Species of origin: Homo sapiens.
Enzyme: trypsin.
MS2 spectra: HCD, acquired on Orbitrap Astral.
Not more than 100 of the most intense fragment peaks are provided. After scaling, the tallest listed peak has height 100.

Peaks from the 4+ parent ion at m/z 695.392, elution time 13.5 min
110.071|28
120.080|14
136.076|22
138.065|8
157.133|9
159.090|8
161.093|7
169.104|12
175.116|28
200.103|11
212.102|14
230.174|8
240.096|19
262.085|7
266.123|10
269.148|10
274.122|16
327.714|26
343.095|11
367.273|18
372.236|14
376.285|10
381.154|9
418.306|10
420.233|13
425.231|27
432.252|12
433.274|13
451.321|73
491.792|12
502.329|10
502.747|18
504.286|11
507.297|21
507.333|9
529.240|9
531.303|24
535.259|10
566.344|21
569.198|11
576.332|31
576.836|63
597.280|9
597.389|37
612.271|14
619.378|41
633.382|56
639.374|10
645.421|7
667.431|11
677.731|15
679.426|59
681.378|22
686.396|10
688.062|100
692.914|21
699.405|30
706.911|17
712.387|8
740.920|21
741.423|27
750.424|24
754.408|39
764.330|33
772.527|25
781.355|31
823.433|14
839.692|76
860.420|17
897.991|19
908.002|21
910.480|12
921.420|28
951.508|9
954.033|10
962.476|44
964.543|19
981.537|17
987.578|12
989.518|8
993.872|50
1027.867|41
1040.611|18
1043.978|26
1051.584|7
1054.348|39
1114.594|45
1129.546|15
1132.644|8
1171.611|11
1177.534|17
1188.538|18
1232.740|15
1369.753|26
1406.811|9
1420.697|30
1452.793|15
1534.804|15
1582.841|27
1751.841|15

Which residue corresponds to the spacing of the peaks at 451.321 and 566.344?
The peaks are 115.023 apart, matching aspartate (D) with residue mass 115.027.

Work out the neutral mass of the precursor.
2777.539 Da, the result of (m/z minus 1.00728) times 4.

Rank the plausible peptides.
(tmtpro)-AVLALHQDLFSLAQQC(cam)IDK(tmtpro) [confident, 99%]

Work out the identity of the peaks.
451.321 → y1
566.344 → y2
679.426 → y3
420.233 → y4(2+)
772.527 → b5
576.836 → b8(2+)
633.382 → b9(2+)
706.911 → b10(2+)
750.424 → b11(2+)
741.423 → b11-H2O(2+)
897.991 → b14-NH3(2+)
110.071 → imm H
120.080 → imm F